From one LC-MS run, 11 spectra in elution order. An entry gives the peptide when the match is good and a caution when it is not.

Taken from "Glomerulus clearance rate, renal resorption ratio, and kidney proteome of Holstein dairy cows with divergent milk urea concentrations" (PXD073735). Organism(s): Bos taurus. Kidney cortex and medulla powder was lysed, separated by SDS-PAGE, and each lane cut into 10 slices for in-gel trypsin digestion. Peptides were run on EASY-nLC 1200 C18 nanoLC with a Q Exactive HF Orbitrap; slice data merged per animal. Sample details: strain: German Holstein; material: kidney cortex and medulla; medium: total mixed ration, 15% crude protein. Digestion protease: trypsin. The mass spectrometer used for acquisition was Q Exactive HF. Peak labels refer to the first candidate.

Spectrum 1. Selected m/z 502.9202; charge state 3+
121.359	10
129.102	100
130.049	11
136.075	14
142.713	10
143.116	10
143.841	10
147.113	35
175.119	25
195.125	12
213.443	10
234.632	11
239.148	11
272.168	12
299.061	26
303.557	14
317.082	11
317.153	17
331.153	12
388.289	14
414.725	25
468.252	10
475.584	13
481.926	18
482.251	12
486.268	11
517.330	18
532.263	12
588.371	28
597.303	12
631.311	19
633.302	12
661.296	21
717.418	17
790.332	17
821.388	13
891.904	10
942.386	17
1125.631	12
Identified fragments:
y1 +K 147.113
y3 +KL 388.289
y4 +E 517.330
y5 +A 588.371
y6 +E 717.418
b4 532.263
b5 +E 661.296
b5 2+ 331.153
b6 +E 790.332
y1-H2O 129.102
y7-H2O 2+ 414.725
b2-NH3 239.148
b4-CH4SO 468.252
b5-CH4SO 597.303
a5 633.302
Leading candidate: VREM[+15.9949]EEEAEKLK
Estimated probability: 99%
Runners-up: -
Mods: oxidation on M4
Matched intensity: 51%

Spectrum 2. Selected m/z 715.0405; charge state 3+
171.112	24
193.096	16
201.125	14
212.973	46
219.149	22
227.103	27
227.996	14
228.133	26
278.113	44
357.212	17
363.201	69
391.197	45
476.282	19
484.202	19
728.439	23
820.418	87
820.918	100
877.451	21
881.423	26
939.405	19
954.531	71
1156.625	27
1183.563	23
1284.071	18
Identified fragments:
y6 728.439
y8 +PE 954.531
y10 +TT 1156.625
y14 2+ 820.418
b2 +LG 171.112
b3 +G 228.133
b4 +Y 391.197
a4 363.201
int(GGY) 278.113
int(PEEQ) 484.202
y14 2+ iso1 820.918
Leading candidate: LGGYLPEEQTTPENPTIRK
Estimated probability: 90%
Runners-up: -
Mods: none
Matched intensity: 66%

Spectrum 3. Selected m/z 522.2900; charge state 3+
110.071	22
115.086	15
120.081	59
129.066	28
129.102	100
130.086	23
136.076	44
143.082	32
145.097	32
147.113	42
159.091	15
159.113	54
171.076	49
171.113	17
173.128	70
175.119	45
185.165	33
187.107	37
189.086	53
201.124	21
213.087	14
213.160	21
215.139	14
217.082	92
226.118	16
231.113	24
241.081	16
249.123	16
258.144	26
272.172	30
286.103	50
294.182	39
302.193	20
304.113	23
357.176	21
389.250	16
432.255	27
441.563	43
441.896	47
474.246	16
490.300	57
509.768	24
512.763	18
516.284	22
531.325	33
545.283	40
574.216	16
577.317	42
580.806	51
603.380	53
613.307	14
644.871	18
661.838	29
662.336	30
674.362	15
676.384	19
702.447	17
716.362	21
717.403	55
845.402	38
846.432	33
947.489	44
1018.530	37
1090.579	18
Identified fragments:
y1 +K 147.113
y3 +NK 389.250
y4 +T 490.300
y5 +L 603.380
y5 2+ 302.193
y6 +V 702.447
y11 2+ 644.871
y1-H2O 129.102
y1-NH3 130.086
b6-H2O 716.362
b7-H2O 845.402
a2 249.123
precursor-H2O 3+ 516.284
imm(F) 120.081
Leading candidate: EFSKLEEVLTNKK
Estimated probability: 99%
Runners-up: -
Mods: none
Matched intensity: 24%
Further peaks fit a co-eluting peptide: TDSVAAATEWVKER, charge 3, m/z 521.60; its peaks: y1 175.119, b2 217.082, b3 304.113, y3 432.255, y4 531.325, y5 717.403, y7 947.489, y8 1018.530

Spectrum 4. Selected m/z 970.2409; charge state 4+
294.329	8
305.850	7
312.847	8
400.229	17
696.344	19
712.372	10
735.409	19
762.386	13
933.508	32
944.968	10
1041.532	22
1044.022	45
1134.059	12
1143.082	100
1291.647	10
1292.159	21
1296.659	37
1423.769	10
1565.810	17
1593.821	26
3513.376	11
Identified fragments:
y7 735.409
y9 +PT 933.508
y15 1423.769
y15 2+ 712.372
y19 2+ 944.968
y21 2+ +PT 1044.022
y21 3+ 696.344
y23 2+ +PT 1143.082
y23 3+ 762.386
y26 2+ +PSI 1291.647
b9 1041.532
b12 +PSA 1296.659
b15 +PSI 1593.821
y23-H2O 2+ 1134.059
y26 2+ iso1 1292.159
Leading candidate: DLQQSIAREPSAPSIPTPTYQSSPAGGHAPTPPTPAPR
Estimated probability: 60%
Runners-up: -

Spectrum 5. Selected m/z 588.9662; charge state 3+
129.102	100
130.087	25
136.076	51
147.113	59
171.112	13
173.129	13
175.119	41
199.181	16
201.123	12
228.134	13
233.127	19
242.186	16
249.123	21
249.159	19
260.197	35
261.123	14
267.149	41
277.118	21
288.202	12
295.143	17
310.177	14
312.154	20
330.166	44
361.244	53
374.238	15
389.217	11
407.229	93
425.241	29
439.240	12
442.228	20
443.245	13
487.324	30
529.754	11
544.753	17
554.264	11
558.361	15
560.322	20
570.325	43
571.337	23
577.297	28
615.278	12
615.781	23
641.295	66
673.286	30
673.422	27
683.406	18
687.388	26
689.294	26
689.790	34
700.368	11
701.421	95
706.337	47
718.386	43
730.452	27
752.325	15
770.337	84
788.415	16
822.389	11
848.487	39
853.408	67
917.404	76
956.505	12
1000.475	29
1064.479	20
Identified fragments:
y1 +K 147.113
y2 +Y 310.177
y3 +P 407.229
y4 +M[+15.9949] 554.264
y5 +S 641.295
y6 +E 770.337
y7 +F 917.404
y8 +F 1064.479
b2 +KI 242.186
b7 701.421
b8 +F 848.487
y1-H2O 129.102
y1-NH3 130.087
y3-H2O 389.217
y5-CH4SO 577.297
y6-CH4SO 706.337
y6-H2O 752.325
y7-CH4SO 853.408
y8-CH4SO 1000.475
b6-H2O 570.325
b7-H2O 683.406
a7 673.422
imm(Y) 136.076
Leading candidate: KISATSIFFESM[+15.9949]PYK
Estimated probability: 99%
Runners-up: -
Mods: oxidation on M12
Matched intensity: 54%

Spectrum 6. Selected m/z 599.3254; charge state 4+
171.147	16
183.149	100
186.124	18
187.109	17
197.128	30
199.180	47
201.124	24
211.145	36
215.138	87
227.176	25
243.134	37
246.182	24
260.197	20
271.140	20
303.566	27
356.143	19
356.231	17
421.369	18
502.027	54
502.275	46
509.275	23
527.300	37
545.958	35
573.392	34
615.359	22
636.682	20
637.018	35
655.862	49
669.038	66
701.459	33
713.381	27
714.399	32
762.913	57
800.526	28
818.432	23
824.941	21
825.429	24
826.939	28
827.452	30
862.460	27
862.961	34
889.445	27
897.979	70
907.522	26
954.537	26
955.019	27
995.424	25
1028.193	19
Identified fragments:
y2 +VK 246.182
y9 2+ 527.300
y11 2+ +KE 655.862
y12 2+ +D 713.381
y13 2+ +V 762.913
y14 2+ +Q 826.939
y15 2+ +A 862.460
y16 2+ +A 897.979
y17 2+ +I 954.537
y17 3+ 636.682
y18 3+ +P 669.038
y18 4+ 502.027
b2 +EL 243.134
y14-NH3 2+ 818.432
a2 215.138
int(AAQ) 271.140
y18 4+ iso1 502.275
y17 3+ iso1 637.018
y15 2+ iso1 862.961
Leading candidate: ELFPIAAQVDKEHRFPAAQVK
Estimated probability: 90%
Runners-up: -
Mods: none
Matched intensity: 48%

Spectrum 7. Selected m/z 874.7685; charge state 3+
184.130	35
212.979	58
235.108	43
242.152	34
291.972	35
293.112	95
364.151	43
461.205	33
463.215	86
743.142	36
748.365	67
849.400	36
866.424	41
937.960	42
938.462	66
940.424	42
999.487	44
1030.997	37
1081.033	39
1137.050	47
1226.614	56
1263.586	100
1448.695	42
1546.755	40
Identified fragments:
y7 748.365
y8 +T 849.400
y12 1263.586
y15 +VAL 1546.755
y20 2+ 1030.997
y23 2+ +YEV 1226.614
b4 463.215
b18 2+ 937.960
b18 2+ iso1 938.462
Leading candidate: VAYEVSVQEAVALYGGHTPAGM[+15.9949]QTK
Estimated probability: 90%
Runners-up: -
Mods: oxidation on M22
Matched intensity: 44%

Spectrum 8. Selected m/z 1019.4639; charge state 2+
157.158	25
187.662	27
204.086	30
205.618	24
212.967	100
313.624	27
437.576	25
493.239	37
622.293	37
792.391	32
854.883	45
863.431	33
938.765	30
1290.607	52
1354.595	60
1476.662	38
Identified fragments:
y4 493.239
y5 +E 622.293
y7 +GL 792.391
y8 +A 863.431
y13 1354.595
y16 2+ +PAW 854.883
Leading candidate: TDLPAWSAAM[+15.9949]DAGLEAM[+15.9949]QK
Estimated probability: 90%
Runners-up: -
Mods: oxidation on M10 and oxidation on M17
Matched intensity: 39%

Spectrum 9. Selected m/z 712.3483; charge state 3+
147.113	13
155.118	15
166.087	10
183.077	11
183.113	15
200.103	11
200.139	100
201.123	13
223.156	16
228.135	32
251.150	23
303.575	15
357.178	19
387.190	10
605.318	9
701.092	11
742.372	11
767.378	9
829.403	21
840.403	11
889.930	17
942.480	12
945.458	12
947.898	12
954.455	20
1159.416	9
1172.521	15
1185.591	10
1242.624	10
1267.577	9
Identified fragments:
y1 +K 147.113
y5 605.318
y6 +H 742.372
y7 +S 829.403
y8 +L 942.480
y14 2+ 840.403
y15 2+ +V 889.930
y16 2+ +E 954.455
b2 +NI 228.135
b3 +E 357.178
y3-H2O 387.190
y16-H2O 2+ 945.458
a2 200.139
int(LS-H2O) 183.113
int(LS) 201.123
Leading candidate: NIEVM[+15.9949]NSFELLSHTVEEK
Estimated probability: 90%
Runners-up: -
Mods: oxidation on M5
Matched intensity: 63%

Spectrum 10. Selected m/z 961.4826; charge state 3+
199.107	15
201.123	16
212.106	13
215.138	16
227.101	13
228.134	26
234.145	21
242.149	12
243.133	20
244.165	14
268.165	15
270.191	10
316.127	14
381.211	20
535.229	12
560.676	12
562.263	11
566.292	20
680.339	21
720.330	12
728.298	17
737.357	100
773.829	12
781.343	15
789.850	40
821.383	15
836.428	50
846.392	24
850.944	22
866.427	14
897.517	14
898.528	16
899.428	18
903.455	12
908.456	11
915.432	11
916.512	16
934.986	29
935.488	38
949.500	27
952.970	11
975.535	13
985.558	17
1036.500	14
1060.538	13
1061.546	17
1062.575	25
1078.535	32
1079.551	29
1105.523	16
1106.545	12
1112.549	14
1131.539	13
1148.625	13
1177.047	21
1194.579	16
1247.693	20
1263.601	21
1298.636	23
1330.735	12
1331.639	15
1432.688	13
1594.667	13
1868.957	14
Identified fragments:
y2 +SK 234.145
y3 +F 381.211
y5 +GQ 566.292
y6 +N 680.339
y7 +G 737.357
y8 +V 836.428
y9 +L 949.500
y10 +E 1078.535
b2 +IN 228.134
b10 1105.523
b12 +SA 1263.601
b14 2+ +WE 789.850
b15 2+ +L 846.392
y7-NH3 720.330
y10-H2O 1060.538
y10-NH3 1061.546
b14-NH3 2+ 781.343
Leading candidate: INFDDSKDGLSAWELIELVGNGQFSK
Estimated probability: 99%
Runners-up: -
Mods: none
Matched intensity: 39%

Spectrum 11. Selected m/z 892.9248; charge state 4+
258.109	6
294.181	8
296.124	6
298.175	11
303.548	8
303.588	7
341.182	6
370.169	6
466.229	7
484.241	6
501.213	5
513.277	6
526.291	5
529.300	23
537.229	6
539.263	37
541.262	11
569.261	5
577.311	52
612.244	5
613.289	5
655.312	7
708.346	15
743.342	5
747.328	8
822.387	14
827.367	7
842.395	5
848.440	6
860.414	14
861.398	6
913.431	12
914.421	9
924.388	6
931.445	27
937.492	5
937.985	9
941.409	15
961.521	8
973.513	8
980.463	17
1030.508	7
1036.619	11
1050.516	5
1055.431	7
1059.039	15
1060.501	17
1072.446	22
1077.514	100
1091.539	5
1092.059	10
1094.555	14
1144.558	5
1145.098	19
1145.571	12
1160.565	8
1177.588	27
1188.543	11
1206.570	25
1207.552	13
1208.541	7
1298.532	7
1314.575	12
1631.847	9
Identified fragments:
y2 +FK 294.181
y4 +PW 577.311
y5 +M 708.346
y6 +N 822.387
y8 +SA 980.463
y9 +P 1077.514
y9 2+ 539.263
y10 +E 1206.570
b8 860.414
b9 +A 931.445
b11 +FV 1177.588
y10-H2O 1188.543
b7-H2O 743.342
b8-H2O 842.395
b9-H2O 913.431
b9-NH3 914.421
b10-H2O 1060.501
b11-NH3 1160.565
int(PIS) 298.175
int(PSAN) 370.169
int(PDTVA) 484.241
int(PSANM) 501.213
Leading candidate: IGYNPDTVAFVPISGWNGDDMLEPSANMPWFK
Estimated probability: 40%
Runners-up: -